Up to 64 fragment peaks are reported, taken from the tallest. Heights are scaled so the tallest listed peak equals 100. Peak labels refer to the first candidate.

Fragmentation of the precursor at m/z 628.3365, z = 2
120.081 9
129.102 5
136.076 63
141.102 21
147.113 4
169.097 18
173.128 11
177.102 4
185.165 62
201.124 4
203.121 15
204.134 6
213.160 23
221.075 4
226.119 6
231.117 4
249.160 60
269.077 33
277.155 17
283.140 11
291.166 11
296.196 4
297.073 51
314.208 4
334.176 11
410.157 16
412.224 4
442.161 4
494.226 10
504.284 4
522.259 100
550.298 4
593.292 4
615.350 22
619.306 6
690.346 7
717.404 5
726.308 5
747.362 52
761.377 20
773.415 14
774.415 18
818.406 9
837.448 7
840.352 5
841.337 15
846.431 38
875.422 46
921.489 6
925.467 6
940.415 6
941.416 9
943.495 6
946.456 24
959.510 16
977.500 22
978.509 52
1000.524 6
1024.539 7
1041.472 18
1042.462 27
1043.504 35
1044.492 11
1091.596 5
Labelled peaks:
ion	m/z
y4	494.226
y5 +V	593.292
y7 +PA	761.377
y8 +G	818.406
y9 +G	875.422
y10 +A	946.456
y11 +P	1043.504
y11(2+)	522.259
b2 +VL	213.160
a2	185.165
int(PAG)	226.119
int(PAGG)	283.140
Best match: VLPAGGPAVAC(mmts)VR, high, 99%
Mods: methylthio (MMTS) blocking on C11
Chemical formula: C54H94N16O14S2
Calculated monoisotopic mass: 1254.6577 Da
Mass error: +0.6 ppm
Intensity explained: 31%
Cleavages seen: 7 of 12
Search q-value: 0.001
Residues whose order the peaks leave open: V1-L2, P7-A8, A10-R13
Likely co-fragmented peptide: C(mmts)FIVGADNVGSK, charge 2, m/z 628.30; its peaks: y1 147.113, y3 291.166, b2 297.073, b3 410.157, y6 619.306, y7 690.346, y8 747.362, y9 846.431, y10 959.510

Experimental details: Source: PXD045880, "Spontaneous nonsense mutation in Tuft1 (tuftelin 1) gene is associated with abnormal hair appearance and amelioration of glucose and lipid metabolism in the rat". The biological source of the sample is Rattus norvegicus. Conditions of this sample: strain: BXH6 recombinant inbred; material: liver; genotype: wild type. The peptides come from proteins digested with trypsin. Mass spectrometer: Orbitrap Exploris 480. Fragmentation method: HCD.